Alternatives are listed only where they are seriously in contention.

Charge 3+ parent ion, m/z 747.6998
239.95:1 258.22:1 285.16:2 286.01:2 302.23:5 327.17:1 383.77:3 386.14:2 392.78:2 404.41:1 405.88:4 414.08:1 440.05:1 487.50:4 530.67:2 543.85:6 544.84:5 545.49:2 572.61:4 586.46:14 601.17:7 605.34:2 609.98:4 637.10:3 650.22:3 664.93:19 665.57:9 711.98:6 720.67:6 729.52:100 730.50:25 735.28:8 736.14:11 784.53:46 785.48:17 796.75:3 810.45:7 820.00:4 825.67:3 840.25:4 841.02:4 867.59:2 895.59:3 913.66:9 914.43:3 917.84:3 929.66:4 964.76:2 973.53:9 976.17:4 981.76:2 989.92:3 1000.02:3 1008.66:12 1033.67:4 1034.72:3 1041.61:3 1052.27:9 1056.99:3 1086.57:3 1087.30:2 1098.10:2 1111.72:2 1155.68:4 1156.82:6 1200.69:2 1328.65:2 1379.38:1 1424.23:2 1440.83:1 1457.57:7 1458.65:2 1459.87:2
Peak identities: 392.78 (y7^2+) | 405.88 (b6^2+) | 487.50 (b7^2+) | 543.85 (b8^2+) | 572.61 (b9^2+) | 586.46 (y5) | 664.93 (b11^2+) | 729.52 (b12^2+) | 784.53 (y7) | 785.48 (y7 13C) | 810.45 (b6) | 895.59 (y8-18) | 913.66 (y8) | 973.53 (b7) | 1041.61 (y9) | 1086.57 (b8) | 1155.68 (y11) | 1200.69 (b10) | 1328.65 (b11)
Proposed peptide: [Delta:H(2)C(2)]-SFFHQHYLGGQEPTPSNIR
Match confidence: moderate
Precursor neutral mass: 2240.078 Da

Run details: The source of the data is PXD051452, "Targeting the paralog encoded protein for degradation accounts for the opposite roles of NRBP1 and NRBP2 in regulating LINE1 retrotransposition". The sample originates from Homo sapiens. Experimental condition: strain: MCF-7; material: cells; extract: immunoprecipitate, in-gel trypsin digest. The digestion used trypsin. Fragments were measured at unit resolution, so match them within 0.5 m/z.